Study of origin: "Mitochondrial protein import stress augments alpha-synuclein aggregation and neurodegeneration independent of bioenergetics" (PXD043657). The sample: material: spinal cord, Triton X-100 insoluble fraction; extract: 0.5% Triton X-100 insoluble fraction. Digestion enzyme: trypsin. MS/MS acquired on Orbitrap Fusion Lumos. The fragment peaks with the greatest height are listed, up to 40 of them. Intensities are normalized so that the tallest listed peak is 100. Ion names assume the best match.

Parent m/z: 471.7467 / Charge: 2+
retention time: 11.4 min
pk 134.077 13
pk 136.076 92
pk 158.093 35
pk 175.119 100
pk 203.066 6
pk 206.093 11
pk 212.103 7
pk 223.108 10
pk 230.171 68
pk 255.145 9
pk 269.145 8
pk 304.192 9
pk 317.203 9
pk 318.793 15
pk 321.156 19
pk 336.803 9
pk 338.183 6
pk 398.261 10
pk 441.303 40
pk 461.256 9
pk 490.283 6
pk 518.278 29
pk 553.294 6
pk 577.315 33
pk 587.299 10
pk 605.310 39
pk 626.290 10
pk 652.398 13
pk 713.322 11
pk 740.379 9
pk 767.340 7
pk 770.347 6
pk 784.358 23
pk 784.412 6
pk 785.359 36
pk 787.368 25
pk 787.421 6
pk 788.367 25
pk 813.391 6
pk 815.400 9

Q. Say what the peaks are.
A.
175.119 → y1 +R
338.183 → y2 +Y
626.290 → y6
317.203 → b1 +(tmt)-S
461.256 → b3 +SG
518.278 → b4 +G
605.310 → b5 +S
158.093 → y1-NH3
321.156 → y2-NH3
587.299 → b5-H2O
490.283 → a4
577.315 → a5
136.076 → immonium Y
230.171 → whole tag

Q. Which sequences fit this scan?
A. (tmt)-SSGGSYR - very high

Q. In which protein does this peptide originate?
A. Cold-inducible RNA-binding protein (Cirbp, P60824), residues 155 to 161.

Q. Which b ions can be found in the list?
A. b1, b3, b4 and b5.

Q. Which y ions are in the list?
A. y1, y2 and y6.